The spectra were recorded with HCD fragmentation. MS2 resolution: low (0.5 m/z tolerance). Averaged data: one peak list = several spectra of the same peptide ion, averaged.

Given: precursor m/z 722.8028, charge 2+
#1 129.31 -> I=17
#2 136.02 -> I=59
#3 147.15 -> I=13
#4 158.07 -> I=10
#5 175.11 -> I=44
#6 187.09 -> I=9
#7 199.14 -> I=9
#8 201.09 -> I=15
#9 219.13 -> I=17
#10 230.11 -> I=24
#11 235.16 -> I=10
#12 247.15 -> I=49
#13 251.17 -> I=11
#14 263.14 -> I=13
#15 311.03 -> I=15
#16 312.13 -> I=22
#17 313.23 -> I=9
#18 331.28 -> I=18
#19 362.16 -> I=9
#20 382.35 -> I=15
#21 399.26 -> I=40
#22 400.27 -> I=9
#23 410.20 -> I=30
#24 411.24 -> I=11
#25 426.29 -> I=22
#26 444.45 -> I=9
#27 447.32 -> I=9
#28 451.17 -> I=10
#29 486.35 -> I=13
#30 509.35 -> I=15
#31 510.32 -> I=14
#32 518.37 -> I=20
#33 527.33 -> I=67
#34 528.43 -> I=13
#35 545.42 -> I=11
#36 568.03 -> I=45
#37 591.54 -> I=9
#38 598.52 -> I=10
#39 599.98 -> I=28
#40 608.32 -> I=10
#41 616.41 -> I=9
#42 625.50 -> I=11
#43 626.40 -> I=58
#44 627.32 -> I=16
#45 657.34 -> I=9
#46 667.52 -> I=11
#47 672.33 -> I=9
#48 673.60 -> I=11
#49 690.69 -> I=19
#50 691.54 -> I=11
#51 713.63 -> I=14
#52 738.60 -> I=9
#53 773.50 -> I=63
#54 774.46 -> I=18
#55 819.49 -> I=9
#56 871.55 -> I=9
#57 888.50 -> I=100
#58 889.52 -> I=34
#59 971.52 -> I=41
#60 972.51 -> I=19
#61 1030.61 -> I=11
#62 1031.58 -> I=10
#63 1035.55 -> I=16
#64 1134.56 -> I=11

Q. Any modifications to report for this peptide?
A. Yes, the peptide carries oxidation on M4.

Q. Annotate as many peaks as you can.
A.
* 175.11 = y1
* 312.13 = y2
* 399.26 = y3
* 527.33 = y4
* 626.40 = y5
* 773.50 = y6
* 888.50 = y7
* 1035.55 = y8
* 518.37 = y8²⁺
* 599.98 = y9²⁺
* 657.34 = y10²⁺
* 247.15 = b2
* 410.20 = b3
* 672.33 = b5
* 219.13 = a2
* 509.35 = y4-H2O or y8-H2O²⁺
* 136.02 = immonium Y
* 400.27 = y3 M+1
* 411.24 = b3 M+1
* 528.43 = y4 M+1
* 627.32 = y5 M+1
* 774.46 = y6 M+1
* 889.52 = y7 M+1

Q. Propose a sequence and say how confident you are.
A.
1. MDYM(+15.99)DFVQSHR | high

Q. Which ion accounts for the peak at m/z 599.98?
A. m/z 599.98 is due to y9²⁺, that is, the last 9 residues (YMDFVQSHR), charge 2+.

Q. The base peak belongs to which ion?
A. The ion at m/z 888.50 is y7, corresponding to the last 7 residues (DFVQSHR), charge 1+.